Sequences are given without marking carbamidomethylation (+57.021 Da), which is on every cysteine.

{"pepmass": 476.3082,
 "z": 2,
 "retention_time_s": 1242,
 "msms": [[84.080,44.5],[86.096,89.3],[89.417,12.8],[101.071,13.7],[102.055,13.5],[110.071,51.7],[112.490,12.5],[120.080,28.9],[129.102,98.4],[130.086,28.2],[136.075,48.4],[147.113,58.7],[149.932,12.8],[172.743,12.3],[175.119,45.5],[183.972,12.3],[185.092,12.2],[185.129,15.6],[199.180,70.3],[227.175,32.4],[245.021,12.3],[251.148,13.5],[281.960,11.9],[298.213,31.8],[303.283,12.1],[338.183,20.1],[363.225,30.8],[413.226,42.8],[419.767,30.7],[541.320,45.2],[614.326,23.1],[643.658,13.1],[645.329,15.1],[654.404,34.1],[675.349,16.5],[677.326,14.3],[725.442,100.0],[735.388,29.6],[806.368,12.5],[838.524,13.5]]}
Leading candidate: LIAIKHTR
Est. probability: 99%
Could also be: none close
Mods: none
Calculated mass: 950.6025 Da
Protein match: CTP synthase (pyrG, A0A2D3L8D3)
Position in protein: 365-372
Species: Prevotella intermedia
Observed mass: 950.602 Da
Fragment ions: 725.442: y6, 86.096: L/I immonium, 199.180: a2, 110.071: H immonium, 175.119: y1, 541.320: y4, 84.080: K-NH3 immonium, 413.226: y3, 654.404: y5, 227.175: b2, 298.213: b3, 363.225: y6 2+, 419.767: y7 2+, 185.129: internal-IA, 838.524: y7

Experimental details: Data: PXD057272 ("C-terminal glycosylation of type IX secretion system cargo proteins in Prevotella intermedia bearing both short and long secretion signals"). Taxonomy: Prevotella intermedia ATCC 25611 = DSM 20706. Recorded for this sample: strain: ATCC 25611; medium: brain-heart infusion and tryptic soy broth with hemin, vitamin K and cysteine; time: 24 h growth. For digestion, trypsin was used. The experiment used Orbitrap Fusion Lumos as its mass spectrometer.